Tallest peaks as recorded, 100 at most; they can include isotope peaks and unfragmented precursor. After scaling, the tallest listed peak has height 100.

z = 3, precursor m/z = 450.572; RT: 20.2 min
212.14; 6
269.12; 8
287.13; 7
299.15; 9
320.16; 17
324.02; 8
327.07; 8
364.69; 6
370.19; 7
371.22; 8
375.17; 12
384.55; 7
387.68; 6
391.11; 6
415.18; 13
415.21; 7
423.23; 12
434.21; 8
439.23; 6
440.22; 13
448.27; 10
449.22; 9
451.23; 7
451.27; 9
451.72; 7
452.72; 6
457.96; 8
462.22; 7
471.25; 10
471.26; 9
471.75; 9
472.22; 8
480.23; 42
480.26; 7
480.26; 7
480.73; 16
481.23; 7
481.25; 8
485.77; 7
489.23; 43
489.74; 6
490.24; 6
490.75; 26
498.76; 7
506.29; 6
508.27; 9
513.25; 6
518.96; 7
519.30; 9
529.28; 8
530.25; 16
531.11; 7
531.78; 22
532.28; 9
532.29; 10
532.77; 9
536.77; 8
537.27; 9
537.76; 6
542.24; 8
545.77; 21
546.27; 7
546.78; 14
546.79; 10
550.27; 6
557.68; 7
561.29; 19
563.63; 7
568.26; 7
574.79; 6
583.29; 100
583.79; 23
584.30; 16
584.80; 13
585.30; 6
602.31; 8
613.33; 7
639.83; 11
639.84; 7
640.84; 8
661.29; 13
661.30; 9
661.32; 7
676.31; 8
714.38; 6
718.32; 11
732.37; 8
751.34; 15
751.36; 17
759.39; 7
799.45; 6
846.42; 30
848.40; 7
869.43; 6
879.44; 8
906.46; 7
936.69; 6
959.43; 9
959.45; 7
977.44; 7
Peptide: ALGGATKDMGKMLG
Confidence in the match: 99%
PTMs: none
Calculated mass: 1348.6843 Da
Neutral mass: 1348.694 Da
Order not shown by the fragments: G4-A5, M9-G10, M12-G14
Labelled peaks: {"320.16": "y3", "448.27": "y4", "751.34": "y7", "879.44": "y8", "440.22": "y8²⁺", "490.75": "y9²⁺", "370.19": "y11³⁺", "583.29": "y12²⁺", "639.83": "y13²⁺", "471.26": "b6", "714.38": "b8", "545.77": "y11-H2O²⁺", "375.17": "internal KDM", "546.27": "y11-H2O²⁺ isotope", "583.79": "y12²⁺ isotope", "584.30": "y12²⁺ 2nd isotope", "584.80": "y12²⁺ 3rd isotope"}

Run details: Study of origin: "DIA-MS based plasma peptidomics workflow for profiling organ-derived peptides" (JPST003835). The sample is from Mus musculus. Conditions of this sample: material: cerebellum; extract: endogenous peptide extract. No protease step here; the peptides were measured undigested. For these measurements the instrument was timsTOF HT.